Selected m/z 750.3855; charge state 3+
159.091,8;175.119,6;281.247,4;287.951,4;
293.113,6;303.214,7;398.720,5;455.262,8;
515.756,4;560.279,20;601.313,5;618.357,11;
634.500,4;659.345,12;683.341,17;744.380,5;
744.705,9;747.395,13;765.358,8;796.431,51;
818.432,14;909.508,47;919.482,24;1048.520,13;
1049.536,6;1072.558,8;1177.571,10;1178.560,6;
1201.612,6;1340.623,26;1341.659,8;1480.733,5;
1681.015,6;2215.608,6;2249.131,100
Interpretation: RPASEAALLYEETAESVEKR
Reliability: 99%
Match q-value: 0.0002
Peak identities:
175.12 y1
303.21 y2
618.36 y5
747.40 y6
818.43 y7
919.48 y8
1048.52 y9
1177.57 y10
1340.62 y11
683.34 b7
796.43 b8
398.72 b8++
909.51 b9
455.26 b9++
1072.56 b10
1201.61 b11
601.31 b11++
515.76 y9-H2O++
744.38 parent-H2O+++
744.71 parent-NH3+++
2249.13 parent
293.11 internal YE

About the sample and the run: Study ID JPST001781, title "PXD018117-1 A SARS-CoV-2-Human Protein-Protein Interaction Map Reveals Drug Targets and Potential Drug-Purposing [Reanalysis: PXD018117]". Affinity-purification mass spectrometry was used to map physical interactions between 26 SARS-CoV-2 proteins, used as baits, and human host proteins in cultured human cells, to find druggable host factors. The proteins were cleaved with trypsin. For these measurements the instrument was Q Exactive Plus.